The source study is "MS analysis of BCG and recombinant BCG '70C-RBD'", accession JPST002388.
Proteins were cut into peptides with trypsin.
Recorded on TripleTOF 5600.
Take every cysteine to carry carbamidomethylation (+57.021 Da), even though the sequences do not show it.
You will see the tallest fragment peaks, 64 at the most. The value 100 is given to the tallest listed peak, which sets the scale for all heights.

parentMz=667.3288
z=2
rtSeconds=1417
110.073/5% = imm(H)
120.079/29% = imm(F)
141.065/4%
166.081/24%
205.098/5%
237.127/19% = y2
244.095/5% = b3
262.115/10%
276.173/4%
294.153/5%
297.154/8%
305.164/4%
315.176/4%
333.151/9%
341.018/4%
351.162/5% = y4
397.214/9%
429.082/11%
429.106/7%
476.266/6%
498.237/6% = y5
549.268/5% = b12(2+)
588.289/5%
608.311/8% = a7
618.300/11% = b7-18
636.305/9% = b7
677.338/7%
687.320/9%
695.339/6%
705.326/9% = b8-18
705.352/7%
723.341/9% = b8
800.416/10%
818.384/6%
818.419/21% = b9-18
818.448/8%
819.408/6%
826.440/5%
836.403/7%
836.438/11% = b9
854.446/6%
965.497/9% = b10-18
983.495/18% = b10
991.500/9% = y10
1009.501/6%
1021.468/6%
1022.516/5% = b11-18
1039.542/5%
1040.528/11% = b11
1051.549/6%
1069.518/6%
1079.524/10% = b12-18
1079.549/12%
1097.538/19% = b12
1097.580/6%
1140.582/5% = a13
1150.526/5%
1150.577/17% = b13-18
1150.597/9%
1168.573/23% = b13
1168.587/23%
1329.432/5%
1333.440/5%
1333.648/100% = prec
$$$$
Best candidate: EGGVGVHSIFGGAF (confidence 0.99)
Modified residues: none
Molecular formula: C61H88N16O18
Mass error: -2.4 ppm
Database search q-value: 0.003
Order not fixed by the main ion series: E1-G3, G5-H7